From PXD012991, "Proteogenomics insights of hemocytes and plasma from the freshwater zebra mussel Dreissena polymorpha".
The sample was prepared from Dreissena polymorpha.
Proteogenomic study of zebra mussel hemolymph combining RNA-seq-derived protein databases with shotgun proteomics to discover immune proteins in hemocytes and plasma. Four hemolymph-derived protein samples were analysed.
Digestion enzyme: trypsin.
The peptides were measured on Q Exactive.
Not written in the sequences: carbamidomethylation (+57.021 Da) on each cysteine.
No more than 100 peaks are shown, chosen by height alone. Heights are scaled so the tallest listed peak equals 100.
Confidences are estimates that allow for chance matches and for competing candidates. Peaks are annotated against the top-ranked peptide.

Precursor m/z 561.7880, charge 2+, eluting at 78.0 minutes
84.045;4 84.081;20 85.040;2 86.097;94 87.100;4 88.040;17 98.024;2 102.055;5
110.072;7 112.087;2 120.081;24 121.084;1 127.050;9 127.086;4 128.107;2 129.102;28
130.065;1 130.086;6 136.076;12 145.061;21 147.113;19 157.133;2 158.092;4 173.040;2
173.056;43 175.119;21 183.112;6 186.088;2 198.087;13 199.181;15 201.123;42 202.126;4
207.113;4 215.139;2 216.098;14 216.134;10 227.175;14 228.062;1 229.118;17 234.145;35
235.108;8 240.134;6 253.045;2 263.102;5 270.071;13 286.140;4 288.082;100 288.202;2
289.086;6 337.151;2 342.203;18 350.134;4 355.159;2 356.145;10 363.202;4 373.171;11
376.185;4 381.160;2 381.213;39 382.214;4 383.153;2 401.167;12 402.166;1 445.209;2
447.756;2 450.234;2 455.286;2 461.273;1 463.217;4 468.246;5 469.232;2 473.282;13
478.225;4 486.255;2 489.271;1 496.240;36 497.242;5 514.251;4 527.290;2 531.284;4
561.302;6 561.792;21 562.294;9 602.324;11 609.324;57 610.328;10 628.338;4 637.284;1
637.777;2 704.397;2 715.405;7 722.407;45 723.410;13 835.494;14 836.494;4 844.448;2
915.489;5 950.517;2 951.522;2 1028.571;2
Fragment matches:
y1 +K	147.11
y2 +S	234.15
y3 +F	381.21
y4 +D	496.24
y5 +L	609.32
y6 +L	722.41
y7 +L	835.49
y8 +D	950.52
b2 +DG	173.06
b3 +D	288.08
b4 +L	401.17
b5 +L	514.25
y1-18	129.10
y1-17	130.09
y2-18	216.13
y3-18	363.20
y4-18	478.23
y6-18	704.40
b3-18	270.07
b4-18	383.15
a1	88.04
a2	145.06
a4	373.17
a5	486.26
int. LL-28	199.18
int. DL-28	201.12
int. FS-28	207.11
int. LL	227.18
int. DL	229.12
int. FS	235.11
int. DF	263.10
int. GDL	286.14
int. DLL	342.20
int. DFS	350.13
int. LDF	376.19
int. DLLL	455.29
int. LDFS	463.22
int. LLDF	489.27
imm K-17	84.08
imm L/I	86.10
imm F	120.08
imm L/I 13C	87.10
imm F 13C	121.08
int. DL-28 13C	202.13
b3 13C	289.09
y3 13C	382.21
y4 13C	497.24
y5 13C	610.33
y6 13C	723.41
y7 13C	836.49
y8 13C	951.52
Putative IDs:
  DGDLLLDFSK	confident
Modifications: none
Matched intensity: 78%
Bond coverage: 8 of 9
Protein: Glucose-6-phosphate isomerase (DPMN_173383, A0A9D4E2K9)
Position in protein: 53-62
Protein's organism: Dreissena polymorpha
Precursor neutral mass: 1121.561 Da